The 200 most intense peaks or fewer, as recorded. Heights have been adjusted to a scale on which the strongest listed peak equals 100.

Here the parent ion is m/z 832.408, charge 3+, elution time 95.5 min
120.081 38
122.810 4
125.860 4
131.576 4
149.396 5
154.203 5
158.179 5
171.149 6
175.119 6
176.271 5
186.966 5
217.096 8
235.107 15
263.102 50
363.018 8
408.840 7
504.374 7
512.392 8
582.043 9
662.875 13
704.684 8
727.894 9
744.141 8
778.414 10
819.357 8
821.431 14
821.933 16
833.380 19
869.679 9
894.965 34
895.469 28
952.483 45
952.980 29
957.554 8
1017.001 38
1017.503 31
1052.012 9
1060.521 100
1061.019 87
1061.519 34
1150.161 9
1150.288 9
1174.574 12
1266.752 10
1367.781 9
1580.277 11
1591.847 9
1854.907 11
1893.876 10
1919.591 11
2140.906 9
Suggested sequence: FDLSEDFSTETALVFGELYRR
Posterior probability: 90%
Alternatives: -
Chemical formula: C113H167N27O37
Theoretical neutral mass: 2494.2016 Da
Measured neutral mass: 2494.202 Da
Residues whose order the peaks leave open: S8-E10, T11-R20
Peak assignments:
imm. F	120.081
y1	175.119
a2	235.107
b2	263.102
y11++	662.875
y14++	821.431
y14++ 13C	821.933
y15++	894.965
y15++ 13C	895.469
y16++	952.483
y16++ 13C	952.980
y17++	1017.001
y17++ 13C	1017.503
y18-NH3++	1052.012
y18++	1060.521
y18++ 13C	1061.019
y18++ 13C2	1061.519
y20++	1174.574

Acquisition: Organism of origin: Candidatus Thiodictyon syntrophicum str. Cad16. Proteins were cut into peptides with trypsin. The peptide ions were fragmented by HCD; the mass spectrometer was Q Exactive.